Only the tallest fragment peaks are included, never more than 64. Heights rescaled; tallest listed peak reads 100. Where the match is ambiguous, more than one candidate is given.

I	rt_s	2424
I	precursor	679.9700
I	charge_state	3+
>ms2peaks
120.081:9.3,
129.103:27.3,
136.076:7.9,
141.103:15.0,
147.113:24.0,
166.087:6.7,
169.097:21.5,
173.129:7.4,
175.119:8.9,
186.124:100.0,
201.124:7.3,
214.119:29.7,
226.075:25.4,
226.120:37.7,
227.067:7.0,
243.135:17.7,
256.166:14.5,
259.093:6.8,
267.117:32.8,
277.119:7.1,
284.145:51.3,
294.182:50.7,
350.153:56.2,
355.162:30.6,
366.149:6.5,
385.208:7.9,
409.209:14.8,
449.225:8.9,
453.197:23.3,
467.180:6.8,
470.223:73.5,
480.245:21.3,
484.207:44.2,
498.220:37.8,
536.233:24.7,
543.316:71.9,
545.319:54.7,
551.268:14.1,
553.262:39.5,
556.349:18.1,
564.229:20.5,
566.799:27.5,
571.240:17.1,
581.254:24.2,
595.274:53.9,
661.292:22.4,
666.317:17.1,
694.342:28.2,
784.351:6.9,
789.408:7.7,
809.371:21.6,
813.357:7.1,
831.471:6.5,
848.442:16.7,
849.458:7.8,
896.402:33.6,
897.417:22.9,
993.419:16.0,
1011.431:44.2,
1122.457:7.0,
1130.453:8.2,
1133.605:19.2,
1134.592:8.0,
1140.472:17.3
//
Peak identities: 147.113 is y1, 294.182 is y2, 409.209 is y3, 480.245 is y4, 595.274 is y5, 694.342 is y6, 809.371 is y7, 896.402 is y8, 1011.431 is y9, 1140.472 is y10, 214.119 is b2, 784.351 is b7, 129.103 is y1-H2O, 993.419 is y9-H2O, 1122.457 is y10-H2O, 186.124 is a2, 355.162 is int. PQE, 484.207 is int. PQEE, 571.240 is int. PQEES, 120.081 is immonium F
Top candidate: NVPQEESLEDSDVDADFK via the M+1 peak, probability 90%
Mods: none; Calculated mass: 2035.8858 Da; Matched intensity: 39%; Source protein: Importin subunit alpha-4 (KPNA3, O00505); Protein's organism: Homo sapiens; Precursor neutral mass: 2036.888 Da (M+1 peak); Residues whose order the peaks leave open: N1-V2, P3-S7

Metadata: Species sampled: Homo sapiens. Protease used: trypsin. Fragmentation technique: HCD.